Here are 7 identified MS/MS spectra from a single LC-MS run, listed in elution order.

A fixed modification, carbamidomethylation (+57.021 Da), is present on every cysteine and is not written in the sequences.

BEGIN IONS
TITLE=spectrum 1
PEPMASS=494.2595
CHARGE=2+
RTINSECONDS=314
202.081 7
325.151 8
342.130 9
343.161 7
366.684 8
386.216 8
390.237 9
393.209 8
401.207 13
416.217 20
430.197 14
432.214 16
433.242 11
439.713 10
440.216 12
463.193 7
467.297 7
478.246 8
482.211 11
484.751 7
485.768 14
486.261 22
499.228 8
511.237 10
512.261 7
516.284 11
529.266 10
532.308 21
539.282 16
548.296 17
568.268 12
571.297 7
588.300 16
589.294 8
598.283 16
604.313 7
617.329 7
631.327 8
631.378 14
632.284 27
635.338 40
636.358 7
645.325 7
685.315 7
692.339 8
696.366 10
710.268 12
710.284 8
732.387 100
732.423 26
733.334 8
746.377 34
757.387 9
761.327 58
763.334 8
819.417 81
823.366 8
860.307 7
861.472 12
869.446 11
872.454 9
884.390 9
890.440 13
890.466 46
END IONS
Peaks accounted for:
| m/z | ion |
|---|---|
| 390.237 | y4+ |
| 548.296 | y6+ +GT |
| 635.338 | y7+ +S |
| 732.387 | y8+ +P |
| 819.417 | y9+ +S |
| 890.466 | y10+ +A |
| 440.216 | b5+ |
| 598.283 | b7+ +GT |
| 685.315 | b8+ +S |
| 617.329 | y7-H2O+ |
| 401.207 | y9-H2O++ |
| 872.454 | y10-H2O+ |
| 343.161 | ASPS internal |
| 430.197 | PSGTS internal |
Best candidate: PASPSGTSVGK
Match confidence: 99%
Precursor error: +1.2 ppm; Bonds covered: 7 of 10

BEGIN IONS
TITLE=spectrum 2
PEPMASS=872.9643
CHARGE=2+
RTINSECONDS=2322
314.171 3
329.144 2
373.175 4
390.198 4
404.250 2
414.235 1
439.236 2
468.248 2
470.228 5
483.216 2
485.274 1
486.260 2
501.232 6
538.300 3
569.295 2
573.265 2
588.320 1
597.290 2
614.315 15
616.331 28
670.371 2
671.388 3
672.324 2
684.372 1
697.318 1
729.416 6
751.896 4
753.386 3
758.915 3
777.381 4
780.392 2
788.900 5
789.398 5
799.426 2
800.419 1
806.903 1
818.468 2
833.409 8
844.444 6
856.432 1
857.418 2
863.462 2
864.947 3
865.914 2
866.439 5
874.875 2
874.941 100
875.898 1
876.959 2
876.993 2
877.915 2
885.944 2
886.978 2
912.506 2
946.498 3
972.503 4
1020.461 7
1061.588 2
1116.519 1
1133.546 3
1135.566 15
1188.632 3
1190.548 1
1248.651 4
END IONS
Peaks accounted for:
| m/z | ion |
|---|---|
| 833.409 | y8+ |
| 946.498 | y9+ +L |
| 1190.548 | y11+ +DE |
| 751.896 | y14++ +ALK |
| 314.171 | b3+ +LEA |
| 670.371 | b6+ +LKD |
| 799.426 | b7+ +E |
| 912.506 | b8+ +L |
| 485.274 | b9++ +G |
| 573.265 | y5-NH3+ |
| 672.324 | y6-NH3+ |
Best candidate: LEALKDELGSVQNSNK
Match confidence: 90%
Precursor error: +7.9 ppm; Bonds covered: 7 of 15

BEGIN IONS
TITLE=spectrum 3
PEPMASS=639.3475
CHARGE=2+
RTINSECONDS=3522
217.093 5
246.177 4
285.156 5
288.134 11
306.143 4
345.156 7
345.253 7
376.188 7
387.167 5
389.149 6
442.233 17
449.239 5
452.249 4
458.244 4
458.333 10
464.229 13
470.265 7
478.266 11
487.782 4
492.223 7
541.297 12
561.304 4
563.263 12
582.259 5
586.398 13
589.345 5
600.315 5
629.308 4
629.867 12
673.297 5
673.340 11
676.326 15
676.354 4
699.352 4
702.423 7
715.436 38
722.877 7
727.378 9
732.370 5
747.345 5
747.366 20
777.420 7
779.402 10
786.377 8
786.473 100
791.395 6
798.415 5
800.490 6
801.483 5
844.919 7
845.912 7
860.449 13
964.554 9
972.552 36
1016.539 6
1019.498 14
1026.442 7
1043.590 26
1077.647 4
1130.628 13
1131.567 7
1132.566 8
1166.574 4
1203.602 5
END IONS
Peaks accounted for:
| m/z | ion |
|---|---|
| 246.177 | y2+ +VK |
| 345.253 | y3+ +V |
| 458.333 | y4+ +I |
| 586.398 | y5+ +Q |
| 715.436 | y6+ +E |
| 786.473 | y7+ +A |
| 972.552 | y8+ +W |
| 1043.590 | y9+ +A |
| 1130.628 | y10+ +S |
| 306.143 | b3+ +FSA |
| 492.223 | b4+ +W |
| 563.263 | b5+ +A |
| 478.266 | y8-NH3++ |
| 217.093 | b2-H2O+ |
| 288.134 | b3-H2O+ |
| 464.229 | a4+ |
| 345.156 | SAW internal |
| 387.167 | WAE internal |
| 442.233 | AEQI internal |
| 470.265 | EQIV internal |
Best candidate: FSAWAEQIVVK
Match confidence: 99%
Precursor error: -0.9 ppm; Bonds covered: 9 of 10

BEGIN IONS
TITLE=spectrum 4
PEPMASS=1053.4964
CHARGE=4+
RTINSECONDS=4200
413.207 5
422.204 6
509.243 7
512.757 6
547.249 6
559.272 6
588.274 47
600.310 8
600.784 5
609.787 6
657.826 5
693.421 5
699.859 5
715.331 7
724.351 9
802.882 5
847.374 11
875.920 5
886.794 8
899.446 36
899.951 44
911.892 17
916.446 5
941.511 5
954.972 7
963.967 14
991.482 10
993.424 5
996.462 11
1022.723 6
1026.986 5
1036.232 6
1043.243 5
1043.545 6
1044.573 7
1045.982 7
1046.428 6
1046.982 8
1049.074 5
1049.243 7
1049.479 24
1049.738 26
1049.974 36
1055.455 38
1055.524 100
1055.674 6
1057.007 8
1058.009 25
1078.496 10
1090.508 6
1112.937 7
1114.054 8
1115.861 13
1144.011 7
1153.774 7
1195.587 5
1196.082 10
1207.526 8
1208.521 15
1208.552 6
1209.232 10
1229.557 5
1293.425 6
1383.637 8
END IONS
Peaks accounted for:
| m/z | ion |
|---|---|
| 588.274 | y5+ |
| 899.446 | y17++ |
| 963.967 | y18++ +E |
| 1057.007 | y19++ +W |
| 559.272 | b10++ |
| 609.787 | b11++ +T |
| 847.374 | b15++ |
| 911.892 | b16++ +E |
| 993.424 | b17++ +Y |
| 1049.974 | b18++ +I |
| 1207.526 | b20++ +WE |
| 1208.552 | b32+++ |
| 954.972 | y18-H2O++ |
| 509.243 | b5-NH3+ |
| 600.784 | b11-H2O++ |
| 657.826 | b12-NH3++ |
| 715.331 | b13-NH3++ |
| 1049.243 | precursor-NH3++++ |
| 899.951 | y17++ isotope |
Best candidate: KGPENPEDIHTIDSCEYIWESGVGFSQPTIHVPSNDR
Match confidence: 90%
Precursor error: +5.4 ppm; Bonds covered: 9 of 36

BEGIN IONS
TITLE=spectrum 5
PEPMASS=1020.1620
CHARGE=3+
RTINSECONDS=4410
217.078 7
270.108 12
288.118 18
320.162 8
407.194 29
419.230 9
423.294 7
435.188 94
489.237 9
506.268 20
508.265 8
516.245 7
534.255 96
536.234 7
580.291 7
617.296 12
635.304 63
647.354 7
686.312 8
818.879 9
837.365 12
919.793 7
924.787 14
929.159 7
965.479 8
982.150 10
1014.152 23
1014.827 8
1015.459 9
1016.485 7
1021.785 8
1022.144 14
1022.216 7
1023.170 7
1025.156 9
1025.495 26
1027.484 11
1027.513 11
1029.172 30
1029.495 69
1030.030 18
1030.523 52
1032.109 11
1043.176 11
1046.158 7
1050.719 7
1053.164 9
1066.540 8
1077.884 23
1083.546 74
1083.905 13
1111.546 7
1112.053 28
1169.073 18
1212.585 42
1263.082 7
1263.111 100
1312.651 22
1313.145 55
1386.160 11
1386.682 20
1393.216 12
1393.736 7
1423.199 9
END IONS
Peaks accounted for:
| m/z | ion |
|---|---|
| 647.354 | y5+ |
| 580.291 | y9++ |
| 818.879 | y13++ |
| 1030.030 | y17++ |
| 1111.546 | y18++ +Y |
| 1169.073 | y19++ +D |
| 1212.585 | y20++ +S |
| 1263.111 | y21++ +T |
| 1312.651 | y22++ +V |
| 1386.160 | y23++ +F |
| 217.078 | b2+ +DT |
| 288.118 | b3+ +A |
| 435.188 | b4+ +F |
| 534.255 | b5+ +V |
| 635.304 | b6+ +T |
| 837.365 | b8+ +SD |
| 270.108 | b3-H2O+ |
| 516.245 | b5-H2O+ |
| 617.296 | b6-H2O+ |
| 407.194 | a4+ |
| 1014.152 | precursor-H2O+++ |
| 320.162 | TAF internal |
| 419.230 | TAFV internal |
| 423.294 | PVIL internal |
| 1313.145 | y22++ isotope |
Best candidate: DTAFVTSDYPVILSFENHCSKPQQFK
Match confidence: 90%
Precursor error: +3.3 ppm; Bonds covered: 11 of 25

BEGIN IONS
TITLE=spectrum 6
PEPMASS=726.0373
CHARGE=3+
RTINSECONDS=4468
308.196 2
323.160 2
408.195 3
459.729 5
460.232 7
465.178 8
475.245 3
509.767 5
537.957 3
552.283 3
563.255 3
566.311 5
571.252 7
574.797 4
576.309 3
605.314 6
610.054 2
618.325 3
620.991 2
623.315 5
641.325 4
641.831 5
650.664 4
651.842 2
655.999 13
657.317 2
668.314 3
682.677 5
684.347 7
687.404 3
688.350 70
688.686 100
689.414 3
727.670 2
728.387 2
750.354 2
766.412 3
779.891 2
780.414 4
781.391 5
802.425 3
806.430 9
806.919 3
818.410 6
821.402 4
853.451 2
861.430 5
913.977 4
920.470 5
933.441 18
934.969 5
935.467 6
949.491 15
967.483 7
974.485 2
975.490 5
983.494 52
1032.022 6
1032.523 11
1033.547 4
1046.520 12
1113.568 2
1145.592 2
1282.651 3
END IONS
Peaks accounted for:
| m/z | ion |
|---|---|
| 576.309 | y5+ |
| 818.410 | y7+ +QN |
| 933.441 | y8+ +D |
| 1046.520 | y9+ +L |
| 1145.592 | y10+ +V |
| 1282.651 | y11+ +H |
| 641.831 | y11++ |
| 779.891 | y13++ +YL |
| 861.430 | y14++ +Y |
| 934.969 | y15++ +F |
| 983.494 | y16++ +P |
| 655.999 | y16+++ |
| 1032.022 | y17++ +P |
| 688.350 | y17+++ |
| 308.196 | b3+ +IPP |
| 618.325 | b5+ +FY |
| 781.391 | b6+ +Y |
| 974.485 | y16-H2O++ |
| 571.252 | PFYY internal |
| 821.402 | PFYYLH internal |
| 688.686 | y17+++ isotope |
| 935.467 | y15++ isotope |
| 1032.523 | y17++ isotope |
Best candidate: IPPFYYLHVLDQNSNVTR
Match confidence: 90%
Precursor error: -9.7 ppm; Bonds covered: 12 of 17

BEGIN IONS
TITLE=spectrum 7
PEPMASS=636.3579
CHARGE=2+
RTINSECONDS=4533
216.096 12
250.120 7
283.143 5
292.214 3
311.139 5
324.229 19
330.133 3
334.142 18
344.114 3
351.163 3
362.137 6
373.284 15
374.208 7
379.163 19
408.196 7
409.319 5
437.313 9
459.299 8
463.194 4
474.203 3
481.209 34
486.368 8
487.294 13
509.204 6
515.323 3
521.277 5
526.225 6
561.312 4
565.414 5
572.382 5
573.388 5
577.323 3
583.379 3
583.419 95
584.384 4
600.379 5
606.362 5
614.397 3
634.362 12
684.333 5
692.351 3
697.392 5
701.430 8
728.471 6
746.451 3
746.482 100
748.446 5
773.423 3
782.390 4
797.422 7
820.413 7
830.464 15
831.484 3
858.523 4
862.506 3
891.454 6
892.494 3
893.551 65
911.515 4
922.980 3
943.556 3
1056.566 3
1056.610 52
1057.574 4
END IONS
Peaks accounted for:
| m/z | ion |
|---|---|
| 373.284 | y3+ +LLK |
| 486.368 | y4+ +L |
| 583.419 | y5+ +P |
| 292.214 | y5++ |
| 746.482 | y6+ +Y |
| 893.551 | y7+ +F |
| 1056.610 | y8+ +Y |
| 216.096 | b2+ +TN |
| 379.163 | b3+ +Y |
| 526.225 | b4+ +F |
| 577.323 | y9-NH3++ |
| 362.137 | b3-NH3+ |
| 509.204 | b4-NH3+ |
| 351.163 | a3+ |
| 283.143 | YF-CO internal |
| 311.139 | YF internal |
| 324.229 | PLL internal |
| 374.208 | YPL internal |
| 408.196 | FYP internal |
| 437.313 | PLLL internal |
| 474.203 | YFY internal |
| 487.294 | YPLL internal |
| 521.277 | FYPL internal |
Best candidate: TNYFYPLLLK
Match confidence: 99%
Precursor error: +4.0 ppm; Bonds covered: 6 of 9

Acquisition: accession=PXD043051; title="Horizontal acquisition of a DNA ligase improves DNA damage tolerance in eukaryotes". The sample material stems from Adineta vaga. Soluble protein extraction by Dounce lysis, dialysis, FASP tryptic digestion, nanoUHPLC (C18 25 cm) on timsTOF Pro (Bruker) nanoLC-MS/MS. Recorded for this sample: material: whole animal soluble protein extract. Digestion was done with trypsin. The spectra were recorded on timsTOF Pro.